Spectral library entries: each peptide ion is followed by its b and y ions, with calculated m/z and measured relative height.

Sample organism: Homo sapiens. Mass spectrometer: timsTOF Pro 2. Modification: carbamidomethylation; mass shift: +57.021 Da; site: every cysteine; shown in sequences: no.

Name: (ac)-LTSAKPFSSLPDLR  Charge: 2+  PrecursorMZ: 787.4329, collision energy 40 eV
344.182	511	b3
415.219	599	b4
787.431	843	y7
787.435	710	b7
1031.552	688	y9
1159.647	266	y10
1230.684	999	y11

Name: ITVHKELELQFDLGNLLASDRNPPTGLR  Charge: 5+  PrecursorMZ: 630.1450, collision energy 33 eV
411.248	162	b7 2+
455.764	382	y8 2+
556.794	911	y10 2+
592.313	999	y11 2+
640.378	470	y6
648.855	353	y12 2+
705.397	632	y13 2+
754.421	353	y7
869.462	367	b15 2+
1025.549	176	y9

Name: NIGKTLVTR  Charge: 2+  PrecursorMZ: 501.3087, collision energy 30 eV
228.134	75	b2
276.167	143	y2
285.156	174	b3
375.235	146	y3
413.251	34	b4
488.319	551	y4
514.298	40	b5
589.367	999	y5
717.462	156	y6
774.483	635	y7
887.567	96	y8

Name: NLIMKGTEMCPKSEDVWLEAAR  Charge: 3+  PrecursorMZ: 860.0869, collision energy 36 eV
228.134	686	b2
317.193	328	y3
341.218	999	b3
446.236	492	y4
472.259	432	b4
559.320	790	y5
700.862	850	y12 2+
745.399	597	y6
810.383	164	b14 2+
844.468	581	y7
846.398	149	y14 2+
887.466	149	b8
959.495	358	y8
961.443	403	y16 2+
989.953	879	y17 2+
1054.001	745	y18 2+
1088.537	298	y9
1119.521	209	y19 2+
1175.569	701	y10
1178.537	343	b10
1202.571	999	b21 2+
1303.664	179	y11
1400.717	149	y12
1490.716	745	b13